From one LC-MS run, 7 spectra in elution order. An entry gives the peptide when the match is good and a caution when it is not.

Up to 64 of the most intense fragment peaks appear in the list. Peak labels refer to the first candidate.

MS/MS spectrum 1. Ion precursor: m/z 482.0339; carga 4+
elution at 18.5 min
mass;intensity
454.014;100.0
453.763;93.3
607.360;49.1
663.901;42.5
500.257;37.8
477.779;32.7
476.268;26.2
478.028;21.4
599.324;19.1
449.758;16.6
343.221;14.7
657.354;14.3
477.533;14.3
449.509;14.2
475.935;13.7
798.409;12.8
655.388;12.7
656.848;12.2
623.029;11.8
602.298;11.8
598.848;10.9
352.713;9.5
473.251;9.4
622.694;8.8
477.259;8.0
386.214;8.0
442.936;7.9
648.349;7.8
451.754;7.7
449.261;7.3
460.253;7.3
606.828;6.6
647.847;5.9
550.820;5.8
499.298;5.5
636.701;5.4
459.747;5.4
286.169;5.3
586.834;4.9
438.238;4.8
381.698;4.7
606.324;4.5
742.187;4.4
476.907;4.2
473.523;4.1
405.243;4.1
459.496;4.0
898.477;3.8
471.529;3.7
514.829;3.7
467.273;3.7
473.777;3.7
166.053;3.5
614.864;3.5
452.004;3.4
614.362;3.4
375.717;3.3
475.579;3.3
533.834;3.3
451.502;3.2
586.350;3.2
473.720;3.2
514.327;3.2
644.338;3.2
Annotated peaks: y8++ at 514.33, y8+++ at 343.22, y10++ +GE at 607.36, y10+++ at 405.24, y11++ +L at 663.90, y11+++ at 442.94, b3+ +RTQ at 386.21, b4+ +N at 500.26, b5+ +V at 599.32, b8+ +LGE at 898.48, y10-NH3++ at 598.85, y11-NH3++ at 655.39, parent-H2O++++ at 477.53, parent-NH3++++ at 477.78, parent-NH3++++ 13C at 478.03, y8++ 13C at 514.83
Matches:
  RTQNVLGEKGRRIREL 90%
Calculated mass: 1924.1079 Da
Mass error: -0.7 ppm
Bond coverage: 5 of 15
Source protein: 40S ribosomal protein S3 (CHLRE_02g102250v5, A0A2K3E2C7)
Species: Chlamydomonas reinhardtii
Precursor neutral mass: 1924.106 Da
Residues the ladder does not order: R1-Q3, G7-E8, K9-L16

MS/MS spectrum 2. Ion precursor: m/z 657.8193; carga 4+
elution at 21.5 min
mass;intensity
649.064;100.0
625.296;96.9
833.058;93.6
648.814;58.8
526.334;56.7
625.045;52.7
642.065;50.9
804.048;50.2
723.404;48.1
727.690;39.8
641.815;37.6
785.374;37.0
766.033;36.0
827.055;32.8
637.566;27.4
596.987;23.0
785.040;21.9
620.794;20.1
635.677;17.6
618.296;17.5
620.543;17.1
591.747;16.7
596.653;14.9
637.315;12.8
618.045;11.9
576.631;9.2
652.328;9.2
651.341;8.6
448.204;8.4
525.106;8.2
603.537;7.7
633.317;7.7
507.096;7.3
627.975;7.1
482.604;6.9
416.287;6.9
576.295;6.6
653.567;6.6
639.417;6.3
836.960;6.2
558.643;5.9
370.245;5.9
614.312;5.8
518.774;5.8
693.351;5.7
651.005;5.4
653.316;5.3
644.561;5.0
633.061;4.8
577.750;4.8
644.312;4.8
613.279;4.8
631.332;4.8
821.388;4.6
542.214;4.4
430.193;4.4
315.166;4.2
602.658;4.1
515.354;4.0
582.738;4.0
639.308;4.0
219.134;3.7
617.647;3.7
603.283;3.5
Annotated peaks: y2+ +SL at 219.13, y5+ +DGG at 448.20, b12++ at 693.35, b16+++ at 576.30, b18+++ +GG at 614.31, b19+++ +G at 633.32, b20+++ +G at 652.33, b22+++ +PE at 727.69, b23+++ +D at 766.03, b24+++ +G at 785.04, b25+++ +G at 804.05, b26+++ +S at 833.06, y4-H2O+ at 315.17, y5-H2O+ at 430.19, y15-H2O++ at 613.28, parent-CH4SO++++ at 641.82, parent-H2O++++ at 653.32, parent-NH3++++ at 653.57, b16+++ 13C at 576.63, parent-CH4SO++++ 13C at 642.07, b24+++ 13C at 785.37
Matches:
  LQREARM[Oxidation]QVGAEAGGRGGGGPEDGGSL 45%
Precursor neutral mass: 2627.248 Da

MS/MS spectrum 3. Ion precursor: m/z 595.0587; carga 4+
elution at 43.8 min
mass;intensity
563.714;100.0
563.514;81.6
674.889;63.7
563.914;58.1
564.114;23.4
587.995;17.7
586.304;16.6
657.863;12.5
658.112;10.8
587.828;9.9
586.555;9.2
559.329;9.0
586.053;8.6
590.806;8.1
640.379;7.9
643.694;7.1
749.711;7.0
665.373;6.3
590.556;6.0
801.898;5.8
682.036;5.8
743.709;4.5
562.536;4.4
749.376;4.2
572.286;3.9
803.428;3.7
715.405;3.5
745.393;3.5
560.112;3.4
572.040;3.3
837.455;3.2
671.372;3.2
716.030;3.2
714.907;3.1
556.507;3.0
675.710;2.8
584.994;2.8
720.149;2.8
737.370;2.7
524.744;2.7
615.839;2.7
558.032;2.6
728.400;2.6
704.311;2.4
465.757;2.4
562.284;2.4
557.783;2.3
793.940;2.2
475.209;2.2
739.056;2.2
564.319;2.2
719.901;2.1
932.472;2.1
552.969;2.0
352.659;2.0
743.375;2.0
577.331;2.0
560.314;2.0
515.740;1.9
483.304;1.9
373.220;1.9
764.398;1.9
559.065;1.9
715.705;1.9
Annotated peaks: y7+ at 803.43, y8+ +E at 932.47, y11++ +GKL at 615.84, y12++ +V at 665.37, y13++ +V at 714.91, y15++ +GT at 793.94, y16++ +S at 837.46, b7+ at 704.31, b7++ at 352.66, b10++ +SGT at 475.21, b11++ +V at 524.74, b22+++ at 749.38, y6-H2O+ at 728.40, b11-H2O++ at 515.74, parent-H2O++++ at 590.56, parent-NH3++++ at 590.81, y13++ 13C at 715.41, b22+++ 13C at 749.71
Matches:
  SGGDHLHSGTVVGKLEGEREVTL 90%
Calculated mass: 2376.2034 Da
Mass error: +1.0 ppm
Bond coverage: 8 of 22
Source protein: Ribulose bisphosphate carboxylase large chain (rbcL, P00877)
Species: Chlamydomonas reinhardtii
Precursor neutral mass: 2376.206 Da
Residues the ladder does not order: S1-H7, G9-T10, G13-L15, G17-T22

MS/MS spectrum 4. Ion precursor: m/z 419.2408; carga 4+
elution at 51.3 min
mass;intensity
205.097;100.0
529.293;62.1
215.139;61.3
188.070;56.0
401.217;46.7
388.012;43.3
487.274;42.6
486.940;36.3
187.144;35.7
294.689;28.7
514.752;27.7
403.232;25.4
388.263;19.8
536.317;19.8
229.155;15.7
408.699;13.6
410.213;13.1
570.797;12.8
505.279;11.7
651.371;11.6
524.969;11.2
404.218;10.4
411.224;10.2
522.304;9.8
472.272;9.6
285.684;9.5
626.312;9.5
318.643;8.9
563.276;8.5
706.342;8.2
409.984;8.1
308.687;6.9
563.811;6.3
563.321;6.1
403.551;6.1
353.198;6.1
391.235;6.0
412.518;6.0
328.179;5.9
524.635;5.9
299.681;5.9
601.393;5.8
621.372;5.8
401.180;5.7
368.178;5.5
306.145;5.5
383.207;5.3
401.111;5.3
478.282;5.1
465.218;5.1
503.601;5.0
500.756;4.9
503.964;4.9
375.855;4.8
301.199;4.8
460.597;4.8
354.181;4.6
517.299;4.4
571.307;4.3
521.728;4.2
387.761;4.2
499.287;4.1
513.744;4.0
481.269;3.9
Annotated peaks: y7++ at 472.27, y8++ +N at 529.29, y8+++ at 353.20, y12+++ at 486.94, y13+++ +L at 524.64, b2+ +TL at 215.14, b5+ +KSS at 517.30, b6++ +V at 308.69, b5-H2O+ at 499.29, b6-H2O++ at 299.68, a2+ at 187.14, y12+++ 13C at 487.27, y13+++ 13C at 524.97
Matches:
  TLKSSVNIERLHLY isolated at M+1 90%
Calculated mass: 1671.9308 Da
Bond coverage: 5 of 13
Source protein: Uncharacterized protein (CHLRE_12g515700v5, A0A2K3D3S9)
Species: Chlamydomonas reinhardtii
Precursor neutral mass: 1672.934 Da (M+1 peak)
Residues the ladder does not order: K3-S5, I8-Y14

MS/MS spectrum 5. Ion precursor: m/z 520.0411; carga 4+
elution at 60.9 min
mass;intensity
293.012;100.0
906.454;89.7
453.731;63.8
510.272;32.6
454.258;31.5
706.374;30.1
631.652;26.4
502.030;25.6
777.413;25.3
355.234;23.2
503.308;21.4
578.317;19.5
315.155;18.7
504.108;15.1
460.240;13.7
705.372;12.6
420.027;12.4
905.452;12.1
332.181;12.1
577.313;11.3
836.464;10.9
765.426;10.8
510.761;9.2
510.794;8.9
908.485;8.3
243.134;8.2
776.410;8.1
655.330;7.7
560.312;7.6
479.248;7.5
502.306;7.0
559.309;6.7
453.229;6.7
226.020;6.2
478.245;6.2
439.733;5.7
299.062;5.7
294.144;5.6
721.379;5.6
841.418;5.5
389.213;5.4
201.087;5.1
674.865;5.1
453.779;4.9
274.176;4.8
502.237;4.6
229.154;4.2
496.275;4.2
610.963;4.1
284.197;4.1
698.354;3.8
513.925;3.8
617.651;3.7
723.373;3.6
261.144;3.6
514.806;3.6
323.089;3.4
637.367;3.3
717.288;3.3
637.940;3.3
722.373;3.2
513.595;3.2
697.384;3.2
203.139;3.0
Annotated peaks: y2+ +Q[Deamidated]L at 261.14, y6+ at 706.37, y7+ +A at 777.41, y7++ at 389.21, b3+ +IGI at 284.20, b4+ +A at 355.23, y2-H2O+ at 243.13, y14-NH3++ at 776.41
Matches:
  IGIAPGAPERPQLAKGLM[Oxidation]Q[Deamidated]L 85%
Calculated mass: 2076.1401 Da
Mass error: -2.3 ppm
Bond coverage: 5 of 19
Source protein: Clathrin heavy chain (CHLRE_02g101400v5, A0A2K3E2B8)
Species: Chlamydomonas reinhardtii
Precursor neutral mass: 2076.135 Da
Residues the ladder does not order: I1-I3, P5-L13, K15-M18, Q19-L20

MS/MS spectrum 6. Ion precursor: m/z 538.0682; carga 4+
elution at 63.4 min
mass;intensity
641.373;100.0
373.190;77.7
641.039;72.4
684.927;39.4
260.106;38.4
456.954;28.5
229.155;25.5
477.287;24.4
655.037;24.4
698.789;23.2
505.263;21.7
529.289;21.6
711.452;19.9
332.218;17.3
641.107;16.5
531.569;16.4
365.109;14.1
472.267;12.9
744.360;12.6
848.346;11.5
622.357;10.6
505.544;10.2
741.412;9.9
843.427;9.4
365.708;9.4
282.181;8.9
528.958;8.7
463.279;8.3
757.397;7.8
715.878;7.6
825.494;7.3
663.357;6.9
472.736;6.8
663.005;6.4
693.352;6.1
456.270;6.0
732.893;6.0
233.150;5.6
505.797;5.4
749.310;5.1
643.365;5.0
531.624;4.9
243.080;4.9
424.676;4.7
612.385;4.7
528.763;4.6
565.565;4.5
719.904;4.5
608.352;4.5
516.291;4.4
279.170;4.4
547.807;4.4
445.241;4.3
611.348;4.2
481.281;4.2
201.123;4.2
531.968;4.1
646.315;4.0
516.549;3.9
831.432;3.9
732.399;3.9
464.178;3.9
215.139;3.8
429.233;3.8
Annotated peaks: none
Matches: none found
Precursor neutral mass: 2148.244 Da

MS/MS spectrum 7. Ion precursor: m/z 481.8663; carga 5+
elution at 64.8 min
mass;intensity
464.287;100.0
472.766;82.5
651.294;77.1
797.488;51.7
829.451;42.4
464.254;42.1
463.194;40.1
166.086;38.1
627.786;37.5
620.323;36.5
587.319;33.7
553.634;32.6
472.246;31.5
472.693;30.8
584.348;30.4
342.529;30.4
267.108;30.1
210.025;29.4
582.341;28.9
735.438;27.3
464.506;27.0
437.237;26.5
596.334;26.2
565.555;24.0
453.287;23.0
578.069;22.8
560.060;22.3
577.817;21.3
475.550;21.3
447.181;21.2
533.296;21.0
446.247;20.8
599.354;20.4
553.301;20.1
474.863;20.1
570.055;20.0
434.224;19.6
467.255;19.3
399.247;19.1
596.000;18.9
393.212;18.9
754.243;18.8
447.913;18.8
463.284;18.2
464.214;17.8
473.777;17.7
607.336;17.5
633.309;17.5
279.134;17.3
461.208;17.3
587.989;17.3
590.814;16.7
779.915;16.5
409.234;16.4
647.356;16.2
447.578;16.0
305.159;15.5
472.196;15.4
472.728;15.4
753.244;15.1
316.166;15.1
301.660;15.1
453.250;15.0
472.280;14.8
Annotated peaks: y4+ at 434.22, y5+ +V at 533.30, y6+ +S at 620.32, y11++ at 590.81, y12++ +I at 647.36, b9+++ at 342.53, b11+++ +SI at 409.23, b12+++ +D at 447.58, b14++ +AF at 779.92, b15++ +V at 829.45, b15+++ at 553.30, b16+++ +K at 596.00, y6-H2O++ at 301.66, b12+++ 13C at 447.91, b15+++ 13C at 553.63, b16+++ 13C at 596.33
Matches:
  PAERESVKKSIDAFVKSVTGEK 90%
Calculated mass: 2404.2962 Da
Mass error: -0.4 ppm
Bond coverage: 9 of 21
Source protein: Cyanobacterial aminoacyl-tRNA synthetase CAAD domain-containing protein (CHLRE_10g433950v5, A8IAW5)
Species: Chlamydomonas reinhardtii
Precursor neutral mass: 2404.295 Da
Residues the ladder does not order: P1-K9, A13-F14, T19-K22

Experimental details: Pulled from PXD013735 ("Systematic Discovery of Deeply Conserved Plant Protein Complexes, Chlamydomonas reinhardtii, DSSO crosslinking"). Sample from Chlamydomonas reinhardtii. Experimental condition: run type: fraction series; strain: UTEX 90; material: whole-cell native extract; treatment: DSSO crosslinking (0.5 mM, 1 hour); extract: size exclusion chromatography fraction of native extract; fraction: SEC fraction 14. Proteolytic enzyme: chymotrypsin. Acquired on Orbitrap Fusion Lumos with CID.